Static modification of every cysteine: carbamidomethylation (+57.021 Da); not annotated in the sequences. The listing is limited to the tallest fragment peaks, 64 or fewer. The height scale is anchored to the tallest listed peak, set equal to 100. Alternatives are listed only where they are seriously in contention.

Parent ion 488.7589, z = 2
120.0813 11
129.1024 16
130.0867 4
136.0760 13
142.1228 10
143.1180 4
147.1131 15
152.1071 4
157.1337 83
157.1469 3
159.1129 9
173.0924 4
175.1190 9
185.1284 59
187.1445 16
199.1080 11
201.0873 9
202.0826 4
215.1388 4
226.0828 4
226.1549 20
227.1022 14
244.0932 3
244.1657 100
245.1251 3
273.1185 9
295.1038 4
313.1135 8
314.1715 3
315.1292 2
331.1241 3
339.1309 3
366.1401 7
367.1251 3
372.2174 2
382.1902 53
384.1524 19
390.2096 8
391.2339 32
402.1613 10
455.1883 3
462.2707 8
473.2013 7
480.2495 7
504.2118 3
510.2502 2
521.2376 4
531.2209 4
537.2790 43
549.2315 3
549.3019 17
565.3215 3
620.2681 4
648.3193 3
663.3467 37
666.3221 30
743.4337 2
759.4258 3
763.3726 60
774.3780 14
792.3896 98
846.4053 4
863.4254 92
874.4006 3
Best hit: LAENSAFPK (99%)
Calculated mass: 975.5025 Da; Share of listed intensity explained: 64%; Source protein: Ligand-dependent corepressor (LCOR, Q96JN0); Residues: 224-232; Taxon: Homo sapiens; Measured neutral mass: 975.503 Da
Interpreted peaks: 244.1657 y(2); 792.3896 y(7); 863.4254 y(8); 157.1337 a(2); 185.1284 b(2); 663.3467 y(6); 391.2339 y(3); 226.1549 y(2)-18; 549.3019 y(5); 129.1024 y(1)-18; 147.1131 y(1); 774.3780 y(7)-18; 120.0813 immonium F; 402.1613 int. AENS; 273.1185 int. NSA; 201.0873 int. AE; 462.2707 y(4); 313.1135 int. ENS-18; 480.2495 p-17^2+; 202.0826 int. NS; 226.0828 int. EN-18; 846.4053 y(8)-17; 173.0924 int. AE-28; 130.0867 y(1)-17; 331.1241 int. ENS; 314.1715 b(3); 244.0932 int. EN; 315.1292 int. AEN

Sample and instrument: Sample organism: Homo sapiens. How were the ions fragmented? By HCD.